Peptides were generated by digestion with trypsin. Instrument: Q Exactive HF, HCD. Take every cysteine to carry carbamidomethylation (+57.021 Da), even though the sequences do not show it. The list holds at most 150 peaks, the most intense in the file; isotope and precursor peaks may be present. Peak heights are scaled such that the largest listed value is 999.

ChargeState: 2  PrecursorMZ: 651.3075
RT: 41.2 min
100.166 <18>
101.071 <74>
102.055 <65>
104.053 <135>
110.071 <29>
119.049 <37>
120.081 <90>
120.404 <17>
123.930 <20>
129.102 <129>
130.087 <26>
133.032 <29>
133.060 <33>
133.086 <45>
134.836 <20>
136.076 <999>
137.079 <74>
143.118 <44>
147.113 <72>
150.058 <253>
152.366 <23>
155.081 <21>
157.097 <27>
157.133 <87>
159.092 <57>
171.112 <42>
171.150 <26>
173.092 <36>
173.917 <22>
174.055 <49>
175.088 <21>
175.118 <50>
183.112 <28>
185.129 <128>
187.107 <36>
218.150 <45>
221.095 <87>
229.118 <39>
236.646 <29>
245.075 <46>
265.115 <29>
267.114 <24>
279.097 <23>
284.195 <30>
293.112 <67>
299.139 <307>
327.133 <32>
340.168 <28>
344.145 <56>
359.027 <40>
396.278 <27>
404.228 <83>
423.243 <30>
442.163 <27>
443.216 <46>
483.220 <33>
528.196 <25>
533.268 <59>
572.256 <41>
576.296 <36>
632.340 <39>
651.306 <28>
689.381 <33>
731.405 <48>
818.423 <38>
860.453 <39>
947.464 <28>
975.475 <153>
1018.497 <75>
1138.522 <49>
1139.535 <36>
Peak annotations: y1 147.113, y2 218.150, y3 404.228, y4 533.268, y5 632.340, y6 731.405, y7 860.453, y8 975.475, y9 1138.522, b2 327.133, b3 442.163, y1-18 129.102, y1-17 130.087, a2 299.139, precursor^2 651.306, EV internal 229.118, DE internal 245.075, YD internal 279.097, DEV internal 344.145, DEVV internal 443.216, imm E 102.055, imm Y 136.076, imm W 159.092, imm Y 13C 137.079, y9 13C 1139.535
Proposed sequence: YYDEVVEWAK
Posterior probability: 99%
Error: +2.2 ppm
Precursor neutral mass: 1300.600 Da